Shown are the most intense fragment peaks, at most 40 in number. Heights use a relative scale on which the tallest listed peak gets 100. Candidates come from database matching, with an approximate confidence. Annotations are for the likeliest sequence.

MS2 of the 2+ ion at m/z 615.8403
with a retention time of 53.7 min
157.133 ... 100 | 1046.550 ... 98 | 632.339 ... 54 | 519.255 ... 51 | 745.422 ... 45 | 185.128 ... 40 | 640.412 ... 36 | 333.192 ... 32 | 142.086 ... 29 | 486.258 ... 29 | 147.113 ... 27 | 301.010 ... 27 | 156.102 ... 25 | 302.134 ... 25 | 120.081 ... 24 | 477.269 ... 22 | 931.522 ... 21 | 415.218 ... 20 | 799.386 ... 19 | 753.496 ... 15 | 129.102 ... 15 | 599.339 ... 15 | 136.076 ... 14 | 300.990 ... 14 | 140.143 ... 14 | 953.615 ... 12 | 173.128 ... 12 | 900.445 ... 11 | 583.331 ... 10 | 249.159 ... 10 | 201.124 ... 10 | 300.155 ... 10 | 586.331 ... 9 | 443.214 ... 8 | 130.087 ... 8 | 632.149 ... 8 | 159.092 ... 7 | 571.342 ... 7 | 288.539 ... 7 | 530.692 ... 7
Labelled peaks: a2 (157.133), y8 (1046.550), y5 (632.339), y4 (519.255), y6 (745.422), b2 (185.128), y2 (333.192), b4 (486.258), y1 (147.113), int. DK(+58.01) (302.134), y7 (931.522), int. IDK(+58.01) (415.218), y1-H2O (129.102), b5 (599.339), b3 (300.155), y1-NH3 (130.087), imm(W) (159.092), a5 (571.342)
First choice: AIDK(+58.01)IIGEWK [75%]

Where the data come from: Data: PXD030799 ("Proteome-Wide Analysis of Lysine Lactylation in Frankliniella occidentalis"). The specimen is from Frankliniella sp. BIOUG14947-G11. Survey of lysine lactylation across the proteome of the western flower thrips, a vector of plant viruses. Whole thrips proteins were digested and lactylated peptides were enriched with an anti-lactyllysine antibody; there are no experimental groups. The sample: material: whole insect; extract: anti-lactyllysine immunoaffinity enrichment. Enzyme used for proteolysis: trypsin. Instrument used: Q Exactive HF. Fragmentation used: HCD.